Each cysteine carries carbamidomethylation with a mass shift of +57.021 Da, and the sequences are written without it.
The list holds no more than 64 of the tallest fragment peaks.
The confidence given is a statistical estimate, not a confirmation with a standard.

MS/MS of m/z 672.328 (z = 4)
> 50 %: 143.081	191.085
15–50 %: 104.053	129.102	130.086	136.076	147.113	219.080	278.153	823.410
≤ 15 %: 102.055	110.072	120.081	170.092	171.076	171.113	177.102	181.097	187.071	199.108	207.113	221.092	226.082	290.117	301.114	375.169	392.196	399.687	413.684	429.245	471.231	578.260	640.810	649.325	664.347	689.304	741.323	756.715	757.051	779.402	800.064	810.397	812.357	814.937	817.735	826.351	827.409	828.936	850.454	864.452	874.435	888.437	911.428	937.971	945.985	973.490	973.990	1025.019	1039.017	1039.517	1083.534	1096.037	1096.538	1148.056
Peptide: SMAENRHLQYERFIVAYGENMK (confidence 99%)
Modified residues: none | Molecular formula: C117H180N34O35S2 | Calculated mass: 2685.2792 Da | Intensity explained: 64% | Protein match: Thiol S-methyltransferase TMT1B (Tmt1b, Q9DD20) | Protein's organism: Mus musculus | Precursor neutral mass: 2685.283 Da | Residues the ladder does not order: S1-M2, N5-R6, Y10-E11, R12-I14
Labelled peaks:
102.055: imm(E)
104.053: imm(M)
110.072: imm(H)
120.081: imm(F)
129.102: y1-H2O+
130.086: y1-NH3+
136.076: imm(Y)
147.113: y1+
171.113: internal-VA
187.071: internal-GE
191.085: a2+
219.080: b2+
221.092: internal-YG
278.153: y2+
290.117: b3+
301.114: internal-GEN
375.169: y3-NH3+
392.196: y3+
413.684: b7++
471.231: internal-AENR
578.260: y5+
649.325: b16+++
664.347: y11++
689.304: b6+
741.323: y6+
756.715: y18+++
757.051: y18+++ isotope
810.397: y13++
812.357: y7+
823.410: y20+++
874.435: y14++
888.437: b14++
911.428: y8+
937.971: b15++
973.490: b16++
973.990: b16++ isotope
1083.534: b18++
1148.056: b19++

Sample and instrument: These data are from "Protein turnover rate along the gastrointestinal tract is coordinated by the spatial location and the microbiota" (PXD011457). Source organism: Mus musculus. Epithelial cells were lysed in boiling SDS buffer, digested with LysC by FASP and fractionated by SAX into pH fractions. Mucus samples were prepared by FASP with guanidinium chloride. Analysis was by nanoLC-MS/MS on a Q Exactive. The sample: fraction: SAX fraction pH 3. Peptide fragmentation: HCD.